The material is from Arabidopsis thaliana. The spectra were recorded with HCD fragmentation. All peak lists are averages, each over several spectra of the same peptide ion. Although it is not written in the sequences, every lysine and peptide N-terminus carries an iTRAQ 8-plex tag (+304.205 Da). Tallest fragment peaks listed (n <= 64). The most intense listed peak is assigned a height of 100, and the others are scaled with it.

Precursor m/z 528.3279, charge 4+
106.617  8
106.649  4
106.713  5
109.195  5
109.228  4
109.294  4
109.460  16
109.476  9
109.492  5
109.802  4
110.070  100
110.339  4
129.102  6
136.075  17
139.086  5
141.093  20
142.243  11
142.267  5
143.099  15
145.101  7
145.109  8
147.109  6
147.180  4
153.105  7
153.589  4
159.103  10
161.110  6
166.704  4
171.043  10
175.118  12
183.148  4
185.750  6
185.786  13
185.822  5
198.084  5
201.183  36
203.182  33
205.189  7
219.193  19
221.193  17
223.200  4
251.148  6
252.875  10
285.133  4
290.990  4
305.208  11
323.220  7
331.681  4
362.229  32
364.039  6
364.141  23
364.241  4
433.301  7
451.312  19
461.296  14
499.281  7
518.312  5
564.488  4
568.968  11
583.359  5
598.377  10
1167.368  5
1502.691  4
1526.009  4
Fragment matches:
m/z 110.070: imm H
m/z 305.208: whole tag
m/z 362.229: b1
m/z 433.301: a2
m/z 451.312: y1
m/z 461.296: b2
m/z 518.312: b3
m/z 598.377: y2
First choice: GVGGTGKPLHFK (99%)
Chemical formula: C76[13C]21H160N25[15N]3O23; Monoisotopic mass: 2109.2827 Da; Share of listed intensity explained: 29%; Bonds covered: 5 of 11; From protein: Peptidyl-prolyl cis-trans isomerase CYP18-3 (CYP18-3, P34790); Location: 45-56